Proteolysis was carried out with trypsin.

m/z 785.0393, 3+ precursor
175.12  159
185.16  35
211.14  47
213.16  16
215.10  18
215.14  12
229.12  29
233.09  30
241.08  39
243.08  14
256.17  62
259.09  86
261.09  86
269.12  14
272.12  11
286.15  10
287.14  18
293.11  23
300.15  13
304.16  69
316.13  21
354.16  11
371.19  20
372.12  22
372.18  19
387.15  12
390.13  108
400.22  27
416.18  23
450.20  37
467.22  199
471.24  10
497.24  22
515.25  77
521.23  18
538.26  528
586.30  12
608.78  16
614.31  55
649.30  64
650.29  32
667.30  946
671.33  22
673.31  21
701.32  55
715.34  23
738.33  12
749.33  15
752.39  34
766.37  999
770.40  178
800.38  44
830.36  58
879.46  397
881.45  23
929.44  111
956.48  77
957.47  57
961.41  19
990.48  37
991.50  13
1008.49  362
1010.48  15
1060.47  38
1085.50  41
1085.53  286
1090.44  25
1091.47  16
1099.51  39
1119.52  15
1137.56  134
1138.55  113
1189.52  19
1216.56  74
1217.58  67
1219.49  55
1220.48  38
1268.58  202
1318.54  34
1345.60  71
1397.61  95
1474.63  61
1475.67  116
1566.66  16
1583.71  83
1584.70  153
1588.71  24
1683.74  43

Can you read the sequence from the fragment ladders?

The neutral mass calculated from the precursor m/z 785.0393 and charge 3+ is 2352.096 Da.

Start at 19.018 (water plus a proton) and follow the y series from the C-terminus:
y1 175.12: +156.10 = R
y2 304.16: +129.04 = E
y3 467.22: +163.06 = Y
y4 538.26: +71.04 = A
y5 667.30: +129.04 = E
y6 766.37: +99.07 = V
y7 879.46: +113.09 = L/I
y8 1008.49: +129.03 = E
y10 1268.58: +260.09 = a gap (could be E + M, in either order)
y11 1397.61: +129.03 = E
Interval from the last y ion to the full peptide (MH+): 955.49 = an unresolved gap

From a start of one proton (1.007), the b ions read from the N-terminal end:
b? 256.17: +255.16 = a gap (could be R + V, in either order)
b? 371.19: +115.02 = D
b? 671.33: +300.14 = a gap (could be H + Y, or N + W, in either order)
b? 770.40: +99.07 = V
b? 956.48: +186.08 = W
b? 1085.53: +129.05 = E
b? 1216.56: +131.03 = M
b? 1345.60: +129.04 = E
b? 1474.63: +129.03 = E

These steps get as far as <255.16>D<300.14>VWEMEELVEAYER, leaving the gaps open. Read L as L or I.

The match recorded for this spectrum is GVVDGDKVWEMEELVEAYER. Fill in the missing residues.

255.16 = GVV (calculated 255.158)
300.14 = GDK (calculated 300.143)
Whole peptide: calculated 2352.094 Da, measured 2352.096.

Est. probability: 99%
Labelled peaks: {"175.12": "y1", "185.16": "int LV-CO", "213.16": "int LV", "215.10": "int VD", "229.12": "int VE", "233.09": "int EM-CO", "241.08": "int EE-H2O", "243.08": "int EM-H2O", "256.17": "b3", "259.09": "int EE", "261.09": "int EM", "272.12": "int VDG", "286.15": "y2-H2O", "287.14": "y2-NH3", "293.11": "int YE", "300.15": "int VEA", "304.16": "y2", "316.13": "int WE", "354.16": "int EEL-H2O", "371.19": "b4", "372.12": "int EME-H2O", "372.18": "int EEL", "387.15": "int VDGD", "390.13": "int EME", "400.22": "int GDKV", "416.18": "int DGDK", "450.20": "y3-NH3", "467.22": "y3", "521.23": "y4-NH3", "538.26": "y4", "649.30": "y5-H2O", "650.29": "y5-NH3", "667.30": "y5", "671.33": "b7", "673.31": "b12++", "749.33": "y6-NH3", "752.39": "b8-H2O", "766.37": "y6", "770.40": "b8", "879.46": "y7", "956.48": "b9", "990.48": "y8-H2O", "1008.49": "y8", "1085.53": "b10", "1119.52": "y9-H2O", "1137.56": "y9", "1216.56": "b11", "1268.58": "y10", "1345.60": "b12", "1397.61": "y11", "1474.63": "b13", "1566.66": "y12-NH3", "1583.71": "y12", "1584.70": "y12 iso1"}